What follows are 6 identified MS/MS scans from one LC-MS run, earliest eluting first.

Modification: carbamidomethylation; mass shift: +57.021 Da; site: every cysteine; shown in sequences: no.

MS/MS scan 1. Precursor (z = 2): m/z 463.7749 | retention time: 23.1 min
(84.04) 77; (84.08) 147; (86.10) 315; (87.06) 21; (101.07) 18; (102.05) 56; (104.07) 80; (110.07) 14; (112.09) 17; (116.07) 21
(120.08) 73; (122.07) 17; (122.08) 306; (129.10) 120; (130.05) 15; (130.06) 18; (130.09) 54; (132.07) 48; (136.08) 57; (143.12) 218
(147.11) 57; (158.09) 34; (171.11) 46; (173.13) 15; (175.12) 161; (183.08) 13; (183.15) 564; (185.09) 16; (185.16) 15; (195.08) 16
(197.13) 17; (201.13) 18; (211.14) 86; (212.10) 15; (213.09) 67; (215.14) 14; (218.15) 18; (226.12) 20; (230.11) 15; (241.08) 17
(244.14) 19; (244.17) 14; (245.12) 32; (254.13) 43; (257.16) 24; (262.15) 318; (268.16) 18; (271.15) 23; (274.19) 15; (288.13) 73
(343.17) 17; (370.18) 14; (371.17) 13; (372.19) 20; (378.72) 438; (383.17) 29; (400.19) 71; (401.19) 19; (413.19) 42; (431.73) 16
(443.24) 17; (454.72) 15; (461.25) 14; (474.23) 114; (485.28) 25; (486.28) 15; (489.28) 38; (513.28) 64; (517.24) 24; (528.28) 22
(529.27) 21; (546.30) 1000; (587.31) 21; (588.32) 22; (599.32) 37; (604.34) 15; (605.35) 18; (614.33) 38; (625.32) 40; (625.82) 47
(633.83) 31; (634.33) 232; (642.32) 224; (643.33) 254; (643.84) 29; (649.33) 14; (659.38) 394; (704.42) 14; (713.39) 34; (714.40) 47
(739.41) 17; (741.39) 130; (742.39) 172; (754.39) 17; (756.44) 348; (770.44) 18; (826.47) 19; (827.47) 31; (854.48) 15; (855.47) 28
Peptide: AVPIGSQVR
P(correct): 99%
Other possibilities: n/a
Share of listed intensity explained: 41%; Measured neutral mass: 925.535 Da
Fragment ions: 84.04 = Q-17 immonium, 86.10 = L/I immonium, 101.07 = Q immonium, 112.09 = R-17 immonium, 143.12 = a2, 158.09 = y1-17, 171.11 = b2, 175.12 = y1, 257.16 = y2-17, 268.16 = b3, 274.19 = y2, 378.72 = y7^2, 489.28 = y4, 528.28 = y5-18, 546.30 = y5, 659.38 = y6, 739.41 = y7-17, 756.44 = y7

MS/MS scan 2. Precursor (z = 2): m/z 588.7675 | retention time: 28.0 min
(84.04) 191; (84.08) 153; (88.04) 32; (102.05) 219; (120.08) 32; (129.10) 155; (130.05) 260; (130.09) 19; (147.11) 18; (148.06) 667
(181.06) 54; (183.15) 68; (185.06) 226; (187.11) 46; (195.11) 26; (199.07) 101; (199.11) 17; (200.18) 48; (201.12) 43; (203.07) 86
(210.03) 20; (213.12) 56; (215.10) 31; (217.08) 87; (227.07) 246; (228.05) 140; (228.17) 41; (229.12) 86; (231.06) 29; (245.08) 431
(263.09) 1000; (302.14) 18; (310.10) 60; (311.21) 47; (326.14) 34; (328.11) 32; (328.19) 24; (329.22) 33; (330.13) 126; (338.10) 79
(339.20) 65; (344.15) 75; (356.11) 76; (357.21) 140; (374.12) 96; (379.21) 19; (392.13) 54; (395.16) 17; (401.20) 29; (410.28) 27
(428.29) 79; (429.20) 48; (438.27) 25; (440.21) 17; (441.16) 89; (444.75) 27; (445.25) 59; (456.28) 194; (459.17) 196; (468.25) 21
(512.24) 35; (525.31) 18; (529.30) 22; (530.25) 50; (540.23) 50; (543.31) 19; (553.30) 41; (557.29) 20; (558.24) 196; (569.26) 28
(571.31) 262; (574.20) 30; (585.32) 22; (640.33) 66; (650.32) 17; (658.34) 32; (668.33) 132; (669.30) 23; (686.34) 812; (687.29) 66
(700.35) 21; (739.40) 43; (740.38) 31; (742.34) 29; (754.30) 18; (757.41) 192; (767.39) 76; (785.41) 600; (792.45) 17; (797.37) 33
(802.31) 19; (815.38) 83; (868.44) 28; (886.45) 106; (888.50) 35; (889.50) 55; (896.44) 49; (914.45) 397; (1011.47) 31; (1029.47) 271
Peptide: KVEVDDVEDE
P(correct): 99%
Other possibilities: n/a
Share of listed intensity explained: 72%; Species: Pisum sativum; Measured neutral mass: 1175.520 Da
Fragment ions: 84.04 = E-18 immonium, 84.08 = K-17 immonium, 88.04 = D immonium, 102.05 = E immonium, 130.05 = y1-18, 148.06 = y1, 187.11 = int VD-28, 200.18 = a2, 201.12 = int VE-28, 203.07 = int DD-28, 215.10 = int VD, 228.17 = b2, 229.12 = int VE, 231.06 = int DD, 245.08 = y2-18, 263.09 = y2, 326.14 = int EVD-18, 328.19 = int VEV, 329.22 = a3, 330.13 = int VDD, 339.20 = b3-18, 344.15 = int EVD, 357.21 = b3, 374.12 = y3-18, 392.13 = y3, 428.29 = a4, 429.20 = int VDDV, 438.27 = b4-18, 456.28 = b4, 459.17 = int EVDD, 543.31 = a5, 553.30 = b5-18, 571.31 = b5, 658.34 = a6, 668.33 = b6-18, 686.34 = b6, 757.41 = a7, 767.39 = b7-18, 785.41 = b7, 802.31 = y7-18, 886.45 = a8, 896.44 = b8-18, 914.45 = b8, 1011.47 = b9-18, 1029.47 = b9

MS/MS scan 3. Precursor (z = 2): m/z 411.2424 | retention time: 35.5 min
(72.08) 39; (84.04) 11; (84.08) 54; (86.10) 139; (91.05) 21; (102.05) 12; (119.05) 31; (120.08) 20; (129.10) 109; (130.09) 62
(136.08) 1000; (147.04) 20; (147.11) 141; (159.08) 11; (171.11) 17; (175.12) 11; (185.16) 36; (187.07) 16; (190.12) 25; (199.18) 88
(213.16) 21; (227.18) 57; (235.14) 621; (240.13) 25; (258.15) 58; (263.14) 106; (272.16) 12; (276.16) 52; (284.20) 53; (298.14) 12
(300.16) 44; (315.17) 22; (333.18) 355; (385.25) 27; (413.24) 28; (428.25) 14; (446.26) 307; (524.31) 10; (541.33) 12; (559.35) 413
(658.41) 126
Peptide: YVILGEK
P(correct): 99%
Other possibilities: n/a
Share of listed intensity explained: 95%; Measured neutral mass: 820.470 Da
Fragment ions: 72.08 = V immonium, 84.04 = E-18 immonium, 84.08 = K-17 immonium, 86.10 = L/I immonium, 102.05 = E immonium, 129.10 = y1-18, 130.09 = y1-17, 136.08 = Y immonium, 147.11 = y1, 159.08 = int GE-28, 171.11 = int LG, 185.16 = int VI-28, 187.07 = int GE, 199.18 = int IL-28, 213.16 = int VI, 227.18 = int IL, 235.14 = a2, 258.15 = y2-18, 263.14 = b2, 276.16 = y2, 284.20 = int ILG, 300.16 = int LGE, 315.17 = y3-18, 333.18 = y3, 413.24 = int ILGE, 428.25 = y4-18, 446.26 = y4, 541.33 = y5-18, 559.35 = y5, 658.41 = y6

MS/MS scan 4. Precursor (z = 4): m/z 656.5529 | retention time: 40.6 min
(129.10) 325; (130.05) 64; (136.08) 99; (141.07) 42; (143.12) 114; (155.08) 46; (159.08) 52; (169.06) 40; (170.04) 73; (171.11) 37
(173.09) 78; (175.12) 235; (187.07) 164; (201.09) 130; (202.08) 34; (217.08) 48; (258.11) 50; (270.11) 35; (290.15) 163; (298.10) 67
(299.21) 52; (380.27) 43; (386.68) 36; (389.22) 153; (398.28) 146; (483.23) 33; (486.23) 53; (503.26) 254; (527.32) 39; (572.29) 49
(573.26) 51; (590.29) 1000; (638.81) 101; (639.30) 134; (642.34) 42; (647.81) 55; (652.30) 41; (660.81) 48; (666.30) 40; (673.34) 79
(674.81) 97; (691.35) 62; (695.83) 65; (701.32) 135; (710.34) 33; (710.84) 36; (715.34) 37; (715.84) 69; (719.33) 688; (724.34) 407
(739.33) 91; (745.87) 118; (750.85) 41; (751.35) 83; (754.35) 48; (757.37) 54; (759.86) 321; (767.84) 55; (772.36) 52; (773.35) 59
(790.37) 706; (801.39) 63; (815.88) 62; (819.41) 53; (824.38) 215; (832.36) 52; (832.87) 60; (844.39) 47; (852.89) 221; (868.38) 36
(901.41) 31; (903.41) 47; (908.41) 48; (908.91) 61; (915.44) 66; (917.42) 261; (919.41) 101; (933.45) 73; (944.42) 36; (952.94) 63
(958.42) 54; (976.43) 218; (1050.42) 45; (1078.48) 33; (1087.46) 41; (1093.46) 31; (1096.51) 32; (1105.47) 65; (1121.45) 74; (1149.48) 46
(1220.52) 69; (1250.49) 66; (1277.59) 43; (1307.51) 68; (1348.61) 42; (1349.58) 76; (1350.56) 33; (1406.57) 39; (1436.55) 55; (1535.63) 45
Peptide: AVKVEDDTRFDNGAEGEAESNVDR
P(correct): 99%
Other possibilities: n/a
Share of listed intensity explained: 71%; Measured neutral mass: 2622.182 Da
Fragment ions: 143.12 = a2, 159.08 = int EG-28, 169.06 = int EG-18, 171.11 = b2, 173.09 = int AE-28, 175.12 = y1, 187.07 = int EG, 201.09 = int AE, 202.08 = int SN, 217.08 = int DT, 258.11 = int GAE, 290.15 = y2, 299.21 = b3, 380.27 = b4-18, 386.68 = y7-18^2, 389.22 = y3, 398.28 = b4, 483.23 = b13^3, 486.23 = y4-17, 503.26 = y4, 527.32 = b5, 573.26 = y5-17, 590.29 = y5, 638.81 = b11^2, 642.34 = b6, 695.83 = b12^2, 701.32 = y6-18, 715.34 = b13-18^2, 715.84 = b13-17^2, 719.33 = y6, 724.34 = b13^2, 750.85 = b14-18^2, 751.35 = b14-17^2, 757.37 = b7, 759.86 = b14^2, 772.36 = y7-18, 773.35 = y7-17, 790.37 = y7, 815.88 = b15-17^2, 824.38 = b15^2, 844.39 = b16-17^2, 852.89 = b16^2, 901.41 = y8-18, 908.41 = b17-18^2, 908.91 = b17-17^2, 917.42 = b17^2, 919.41 = y8, 944.42 = b18-17^2, 952.94 = b18^2, 958.42 = y9-18, 976.43 = y9, 1087.46 = y10-18, 1105.47 = y10

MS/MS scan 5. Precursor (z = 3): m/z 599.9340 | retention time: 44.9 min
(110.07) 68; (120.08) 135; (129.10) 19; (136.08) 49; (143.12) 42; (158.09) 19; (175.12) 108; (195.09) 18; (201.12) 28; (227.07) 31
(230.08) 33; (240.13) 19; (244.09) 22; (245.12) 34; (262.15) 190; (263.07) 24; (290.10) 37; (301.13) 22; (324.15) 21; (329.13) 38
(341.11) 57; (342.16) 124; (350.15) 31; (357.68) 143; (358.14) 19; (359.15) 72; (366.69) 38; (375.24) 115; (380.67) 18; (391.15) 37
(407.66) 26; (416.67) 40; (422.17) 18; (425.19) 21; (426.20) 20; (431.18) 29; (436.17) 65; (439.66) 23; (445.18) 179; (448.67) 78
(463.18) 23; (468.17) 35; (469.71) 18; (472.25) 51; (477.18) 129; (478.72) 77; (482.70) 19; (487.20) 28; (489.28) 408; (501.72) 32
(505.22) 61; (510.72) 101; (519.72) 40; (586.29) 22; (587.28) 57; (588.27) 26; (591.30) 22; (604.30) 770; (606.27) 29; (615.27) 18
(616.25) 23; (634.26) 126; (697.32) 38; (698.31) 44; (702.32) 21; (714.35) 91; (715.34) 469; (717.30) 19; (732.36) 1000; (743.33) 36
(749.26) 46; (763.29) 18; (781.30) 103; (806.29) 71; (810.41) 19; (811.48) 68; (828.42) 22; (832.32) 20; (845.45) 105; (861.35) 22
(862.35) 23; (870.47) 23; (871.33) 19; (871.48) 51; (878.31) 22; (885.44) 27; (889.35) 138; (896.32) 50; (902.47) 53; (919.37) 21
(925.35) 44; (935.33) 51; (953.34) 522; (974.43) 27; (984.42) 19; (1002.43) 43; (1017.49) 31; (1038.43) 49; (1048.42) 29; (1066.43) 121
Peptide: FGHYEM[+15.9949]DGLQDNLSR
P(correct): 99%
Other possibilities: n/a
Share of listed intensity explained: 78%; Species: Pisum sativum; Measured neutral mass: 1796.780 Da
Fragment ions: 110.07 = H immonium, 120.08 = F immonium, 136.08 = Y immonium, 158.09 = y1-17, 175.12 = y1, 195.09 = int GH, 201.12 = int LS, 230.08 = int DN, 244.09 = int QD, 245.12 = y2-17, 262.15 = y2, 263.07 = int M[+15.9949]D, 301.13 = int HY, 324.15 = b3-18, 342.16 = b3, 357.68 = y6-18^2, 366.69 = y6^2, 375.24 = y3, 391.15 = b6^2, 439.66 = b7-18^2, 448.67 = b7^2, 468.17 = b8-18^2, 472.25 = y4-17, 477.18 = b8^2, 487.20 = int GHYE, 489.28 = y4, 505.22 = b4, 586.29 = y5-18, 587.28 = y5-17, 604.30 = y5, 606.27 = a5, 616.25 = b5-18, 634.26 = b5, 714.35 = y6-18, 715.34 = y6-17, 717.30 = b6-64, 732.36 = y6, 763.29 = b6-18, 781.30 = b6, 828.42 = y7-17, 832.32 = b7-64, 845.45 = y7, 878.31 = b7-18, 885.44 = y8-17, 889.35 = b8-64, 896.32 = b7, 902.47 = y8, 925.35 = a8, 935.33 = b8-18, 953.34 = b8, 1002.43 = b9-64, 1017.49 = y9, 1038.43 = a9, 1048.42 = b9-18, 1066.43 = b9

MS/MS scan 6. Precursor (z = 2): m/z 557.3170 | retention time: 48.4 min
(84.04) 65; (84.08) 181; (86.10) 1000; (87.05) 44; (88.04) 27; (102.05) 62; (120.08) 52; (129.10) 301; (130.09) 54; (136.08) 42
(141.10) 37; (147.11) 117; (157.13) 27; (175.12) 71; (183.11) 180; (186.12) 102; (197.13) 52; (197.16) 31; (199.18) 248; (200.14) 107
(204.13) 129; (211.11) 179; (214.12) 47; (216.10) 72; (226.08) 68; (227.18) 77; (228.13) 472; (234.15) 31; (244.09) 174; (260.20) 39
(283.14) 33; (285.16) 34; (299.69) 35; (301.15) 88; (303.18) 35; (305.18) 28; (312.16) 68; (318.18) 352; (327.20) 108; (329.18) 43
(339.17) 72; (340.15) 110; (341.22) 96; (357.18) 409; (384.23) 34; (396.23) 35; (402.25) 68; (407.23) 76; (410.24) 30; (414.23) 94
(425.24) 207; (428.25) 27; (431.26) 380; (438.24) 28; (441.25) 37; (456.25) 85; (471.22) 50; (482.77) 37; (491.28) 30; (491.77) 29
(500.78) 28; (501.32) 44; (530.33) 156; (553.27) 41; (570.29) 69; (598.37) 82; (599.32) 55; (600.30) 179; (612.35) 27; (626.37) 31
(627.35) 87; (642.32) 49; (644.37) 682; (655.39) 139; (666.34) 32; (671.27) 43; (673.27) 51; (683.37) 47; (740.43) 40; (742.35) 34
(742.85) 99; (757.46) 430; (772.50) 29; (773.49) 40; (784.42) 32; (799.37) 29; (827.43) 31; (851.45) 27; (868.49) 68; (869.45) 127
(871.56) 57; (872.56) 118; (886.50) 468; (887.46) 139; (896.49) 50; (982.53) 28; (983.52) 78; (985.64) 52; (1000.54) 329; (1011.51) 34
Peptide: INEINVLNGK
P(correct): 99%
Other possibilities: n/a
Share of listed intensity explained: 69%; Species: Pisum sativum; Measured neutral mass: 1112.619 Da
Fragment ions: 84.04 = E-18 immonium, 84.08 = K-17 immonium, 86.10 = L/I immonium, 87.05 = N immonium, 102.05 = E immonium, 129.10 = y1-18, 130.09 = y1-17, 147.11 = y1, 186.12 = y2-18, 200.14 = a2, 204.13 = y2, 211.11 = b2-17, 214.12 = int NV, 216.10 = int NE-28, 226.08 = int NE-18, 228.13 = b2, 244.09 = int NE, 285.16 = int LNG, 301.15 = y3-17, 318.18 = y3, 327.20 = int INV, 329.18 = a3, 339.17 = b3-18, 340.15 = b3-17, 357.18 = b3, 384.23 = int VLNG, 414.23 = y4-17, 431.26 = y4, 441.25 = int NVLN, 456.25 = int EINV, 471.22 = int NEIN, 491.77 = y9-18^2, 500.78 = y9^2, 530.33 = y5, 627.35 = y6-17, 644.37 = y6, 666.34 = b6-17, 683.37 = b6, 740.43 = y7-17, 757.46 = y7, 868.49 = y8-18, 886.50 = y8, 982.53 = y9-18, 983.52 = y9-17, 1000.54 = y9

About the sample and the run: The analysed material came from Lathyrus oleraceus. The sample: material: chloroplast membrane fraction; extract: sucrose gradient membrane fraction, in-gel tryptic digest. Digestion was done with trypsin. Instrument for these spectra: Orbitrap Eclipse.